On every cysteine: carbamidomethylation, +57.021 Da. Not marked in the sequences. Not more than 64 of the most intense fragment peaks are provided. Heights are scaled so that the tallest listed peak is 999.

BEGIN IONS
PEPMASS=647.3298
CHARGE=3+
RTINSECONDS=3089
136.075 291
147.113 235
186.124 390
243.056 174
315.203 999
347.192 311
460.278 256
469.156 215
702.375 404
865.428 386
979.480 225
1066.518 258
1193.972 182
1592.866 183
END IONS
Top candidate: GKTSAQSLTSNYNQLAEK - very likely
Chemical formula: C81H134N24O31 | Monoisotopic mass: 1938.9647 Da | Matched intensity: 61% | Cleavages seen: 8 of 17 | Observed mass: 1938.968 Da
Matched peaks: 136.075 -> imm(Y); 147.113 -> y1; 186.124 -> b2; 347.192 -> y3; 460.278 -> y4; 702.375 -> y6; 865.428 -> y7; 979.480 -> y8; 1066.518 -> y9

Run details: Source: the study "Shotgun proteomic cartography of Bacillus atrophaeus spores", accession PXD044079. Organism: Bacillus atrophaeus ATCC 9372. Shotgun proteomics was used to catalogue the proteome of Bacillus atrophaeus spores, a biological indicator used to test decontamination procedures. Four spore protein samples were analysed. Recorded for this sample: strain: ATCC 9372; material: spores; extract: SDS-PAGE single band, trypsin digest. Proteins were proteolysed with trypsin. MS used: Q Exactive HF.